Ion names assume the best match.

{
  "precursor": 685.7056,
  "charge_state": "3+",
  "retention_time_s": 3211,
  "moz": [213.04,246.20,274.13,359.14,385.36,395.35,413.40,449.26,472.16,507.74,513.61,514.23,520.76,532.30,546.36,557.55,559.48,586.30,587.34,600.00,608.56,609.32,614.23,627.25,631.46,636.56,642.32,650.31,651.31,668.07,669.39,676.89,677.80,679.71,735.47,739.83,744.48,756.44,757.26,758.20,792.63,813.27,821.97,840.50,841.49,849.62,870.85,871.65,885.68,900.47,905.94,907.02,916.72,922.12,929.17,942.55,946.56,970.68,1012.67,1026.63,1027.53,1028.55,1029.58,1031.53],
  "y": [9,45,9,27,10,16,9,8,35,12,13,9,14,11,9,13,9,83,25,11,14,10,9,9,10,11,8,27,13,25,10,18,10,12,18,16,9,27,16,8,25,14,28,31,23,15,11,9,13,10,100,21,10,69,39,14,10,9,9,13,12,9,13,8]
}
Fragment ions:
b17++ 905.94
y5+ 586.30
y2+ 246.20
y17++ 929.17
y4+ 472.16
b8+ 840.50
b12++ 650.31
y3+ 359.14
y7+ 756.44
b15++ 792.63
y5+ 13C 587.34
b14++ 735.47
y7+ 13C 757.26
y11++ 608.56
y9+ 942.55
b9+ 1026.63
y8+ 885.68
y10+ 1029.58
b10++ 557.55
Rank 1: VVAADREVWSGEAVNIIAR (very high, 99%)
Share of listed intensity explained: 49%; Protein: ATP synthase epsilon chain (atpC, U1FFG7); Observed mass: 2054.095 Da; Order taken from the database: A3-V8, A13-V14, A18-R19

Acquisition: The sample comes from Cutibacterium granulosum DSM 20700. The protease here was trypsin. Which instrument and fragmentation? Orbitrap Fusion Lumos and CID. Low-resolution MS/MS; allow 0.5 m/z on fragment masses.